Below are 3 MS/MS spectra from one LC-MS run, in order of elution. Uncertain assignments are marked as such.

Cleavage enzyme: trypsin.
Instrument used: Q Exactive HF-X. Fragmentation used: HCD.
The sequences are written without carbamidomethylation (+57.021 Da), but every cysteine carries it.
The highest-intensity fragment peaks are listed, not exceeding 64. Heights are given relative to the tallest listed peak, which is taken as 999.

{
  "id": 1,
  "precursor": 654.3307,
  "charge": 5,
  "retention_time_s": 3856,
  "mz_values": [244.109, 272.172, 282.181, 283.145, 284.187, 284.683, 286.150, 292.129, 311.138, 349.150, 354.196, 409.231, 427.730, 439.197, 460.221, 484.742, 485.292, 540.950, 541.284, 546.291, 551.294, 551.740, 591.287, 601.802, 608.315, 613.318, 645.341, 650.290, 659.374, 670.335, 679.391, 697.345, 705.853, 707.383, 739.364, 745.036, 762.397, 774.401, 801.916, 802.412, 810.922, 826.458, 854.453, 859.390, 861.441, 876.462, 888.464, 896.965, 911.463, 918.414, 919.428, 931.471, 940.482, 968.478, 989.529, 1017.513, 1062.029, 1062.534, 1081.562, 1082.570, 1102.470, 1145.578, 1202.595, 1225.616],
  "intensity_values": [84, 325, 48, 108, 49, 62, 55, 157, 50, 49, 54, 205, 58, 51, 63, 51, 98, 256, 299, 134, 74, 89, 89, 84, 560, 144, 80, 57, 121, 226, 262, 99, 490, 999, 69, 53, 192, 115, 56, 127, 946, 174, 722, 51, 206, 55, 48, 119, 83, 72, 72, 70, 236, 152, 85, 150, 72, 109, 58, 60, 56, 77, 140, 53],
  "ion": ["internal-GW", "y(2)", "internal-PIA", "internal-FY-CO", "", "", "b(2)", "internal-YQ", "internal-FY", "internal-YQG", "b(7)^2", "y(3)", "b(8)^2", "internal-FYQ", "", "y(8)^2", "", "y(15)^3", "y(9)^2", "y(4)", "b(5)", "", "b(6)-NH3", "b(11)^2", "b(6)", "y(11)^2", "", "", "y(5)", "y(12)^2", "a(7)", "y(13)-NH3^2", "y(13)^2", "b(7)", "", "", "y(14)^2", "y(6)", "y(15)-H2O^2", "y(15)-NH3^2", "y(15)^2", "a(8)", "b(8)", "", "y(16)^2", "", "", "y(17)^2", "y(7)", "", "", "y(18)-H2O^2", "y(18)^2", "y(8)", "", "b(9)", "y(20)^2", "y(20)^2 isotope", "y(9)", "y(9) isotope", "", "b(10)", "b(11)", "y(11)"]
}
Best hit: [Formyl]-RTPPAGVFYQGWSATPIANGSLGHDIHHPR
Confidence: probable
Precursor error: +1.5 ppm

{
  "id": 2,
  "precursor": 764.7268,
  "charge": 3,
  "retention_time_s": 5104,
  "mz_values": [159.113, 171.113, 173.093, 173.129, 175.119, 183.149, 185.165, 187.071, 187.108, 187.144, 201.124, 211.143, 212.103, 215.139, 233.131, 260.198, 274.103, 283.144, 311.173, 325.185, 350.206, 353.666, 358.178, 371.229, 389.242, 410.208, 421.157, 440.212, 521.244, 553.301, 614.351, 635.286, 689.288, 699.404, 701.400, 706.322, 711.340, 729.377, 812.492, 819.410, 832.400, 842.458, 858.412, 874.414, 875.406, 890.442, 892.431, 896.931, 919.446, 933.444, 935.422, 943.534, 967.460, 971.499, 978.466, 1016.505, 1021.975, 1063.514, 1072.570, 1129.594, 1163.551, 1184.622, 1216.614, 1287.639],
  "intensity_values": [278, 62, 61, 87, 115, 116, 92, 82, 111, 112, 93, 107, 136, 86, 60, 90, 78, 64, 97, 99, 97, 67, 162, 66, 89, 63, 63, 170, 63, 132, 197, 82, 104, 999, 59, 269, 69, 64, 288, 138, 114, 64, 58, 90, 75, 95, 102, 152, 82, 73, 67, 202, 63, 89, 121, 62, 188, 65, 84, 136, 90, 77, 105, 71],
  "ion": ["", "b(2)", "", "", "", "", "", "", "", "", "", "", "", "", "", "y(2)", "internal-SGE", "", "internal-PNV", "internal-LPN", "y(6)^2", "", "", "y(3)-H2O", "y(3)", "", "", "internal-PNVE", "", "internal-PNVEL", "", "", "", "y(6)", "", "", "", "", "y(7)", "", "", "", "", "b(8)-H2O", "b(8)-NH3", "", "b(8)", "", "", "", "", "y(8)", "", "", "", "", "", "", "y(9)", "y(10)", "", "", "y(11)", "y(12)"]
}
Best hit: AVP[Oxidation]LM[Oxidation]YNALASGEMLPNVELK
Confidence: favoured

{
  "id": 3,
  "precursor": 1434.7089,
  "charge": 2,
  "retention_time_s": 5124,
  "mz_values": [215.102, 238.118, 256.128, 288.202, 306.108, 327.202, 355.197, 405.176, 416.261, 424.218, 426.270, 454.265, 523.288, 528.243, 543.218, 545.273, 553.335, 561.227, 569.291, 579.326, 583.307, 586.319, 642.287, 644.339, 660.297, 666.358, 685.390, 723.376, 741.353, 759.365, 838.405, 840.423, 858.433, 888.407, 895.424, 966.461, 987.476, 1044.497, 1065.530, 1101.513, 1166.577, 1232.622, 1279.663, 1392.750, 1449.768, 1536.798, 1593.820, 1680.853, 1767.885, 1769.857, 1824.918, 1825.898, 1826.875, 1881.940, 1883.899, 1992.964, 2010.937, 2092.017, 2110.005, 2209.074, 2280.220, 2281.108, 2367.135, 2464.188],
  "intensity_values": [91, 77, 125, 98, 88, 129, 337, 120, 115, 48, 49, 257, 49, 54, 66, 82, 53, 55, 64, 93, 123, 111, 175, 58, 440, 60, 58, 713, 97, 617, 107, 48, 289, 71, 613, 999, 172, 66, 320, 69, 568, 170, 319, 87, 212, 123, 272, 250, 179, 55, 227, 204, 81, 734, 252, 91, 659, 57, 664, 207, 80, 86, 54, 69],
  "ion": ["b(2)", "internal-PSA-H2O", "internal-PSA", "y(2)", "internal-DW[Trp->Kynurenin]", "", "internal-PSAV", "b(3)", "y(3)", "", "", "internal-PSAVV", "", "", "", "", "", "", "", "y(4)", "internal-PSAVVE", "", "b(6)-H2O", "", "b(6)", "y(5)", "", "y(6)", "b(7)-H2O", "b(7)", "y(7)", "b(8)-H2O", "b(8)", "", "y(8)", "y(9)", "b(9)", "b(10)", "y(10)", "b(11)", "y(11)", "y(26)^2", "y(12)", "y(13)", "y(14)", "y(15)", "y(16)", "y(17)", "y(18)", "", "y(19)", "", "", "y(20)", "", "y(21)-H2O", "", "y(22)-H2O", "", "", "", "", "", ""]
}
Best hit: VDW[Trp->Kynurenin]PSAVVEGGSSGSGLLTVAGDGSYQLR
Confidence: probable
Precursor error: +3.3 ppm